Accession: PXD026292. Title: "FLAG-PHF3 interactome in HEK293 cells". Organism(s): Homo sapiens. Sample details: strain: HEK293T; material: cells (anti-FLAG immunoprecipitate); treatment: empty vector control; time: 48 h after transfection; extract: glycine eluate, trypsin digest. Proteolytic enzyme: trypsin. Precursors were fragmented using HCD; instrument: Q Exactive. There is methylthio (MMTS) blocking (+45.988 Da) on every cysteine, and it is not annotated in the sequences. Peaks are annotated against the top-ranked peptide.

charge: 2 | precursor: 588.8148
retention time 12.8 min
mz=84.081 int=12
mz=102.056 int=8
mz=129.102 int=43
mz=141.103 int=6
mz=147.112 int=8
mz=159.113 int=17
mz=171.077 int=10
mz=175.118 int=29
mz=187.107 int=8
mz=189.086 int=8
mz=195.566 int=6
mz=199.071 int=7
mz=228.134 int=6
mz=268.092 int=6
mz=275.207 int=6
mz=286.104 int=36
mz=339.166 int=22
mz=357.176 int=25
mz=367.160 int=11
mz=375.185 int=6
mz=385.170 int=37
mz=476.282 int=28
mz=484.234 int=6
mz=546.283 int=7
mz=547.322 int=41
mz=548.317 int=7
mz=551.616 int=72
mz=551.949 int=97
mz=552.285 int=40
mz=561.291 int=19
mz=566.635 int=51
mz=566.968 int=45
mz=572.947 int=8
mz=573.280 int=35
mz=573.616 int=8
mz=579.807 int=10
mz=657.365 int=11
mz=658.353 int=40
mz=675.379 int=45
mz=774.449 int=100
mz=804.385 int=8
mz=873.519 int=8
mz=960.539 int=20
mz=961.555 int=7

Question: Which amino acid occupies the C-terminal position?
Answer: K (lysine).

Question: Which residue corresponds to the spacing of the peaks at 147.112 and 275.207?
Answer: The gap amounts to 128.095; the matching residue is lysine (K) at residue mass 128.095.

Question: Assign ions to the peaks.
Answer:
ion	m/z
y1+ +K	147.112
y2+ +K	275.207
y5+ +GGS	476.282
y6+ +A	547.322
y7+ +Q	675.379
y8+ +V	774.449
y9+ +V	873.519
y10+ +S	960.539
y1-H2O+	129.102
y7-H2O+	657.365
y7-NH3+	658.353
b2-H2O+	199.071
b3-H2O+	286.104
b4-H2O+	385.170
b5-H2O+	484.234
a1+	102.056
a2+	189.086
precursor-H2O++	579.807
int. SV-CO	159.113
int. SV	187.107
int. VQ	228.134
imm. K-NH3	84.081

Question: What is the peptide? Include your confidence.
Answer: ESSVVQAGGSKK, probability 0.99

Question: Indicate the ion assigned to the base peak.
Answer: m/z 774.449 is identified as y8+, representing the last 8 residues (VQAGGSKK), charge 1+.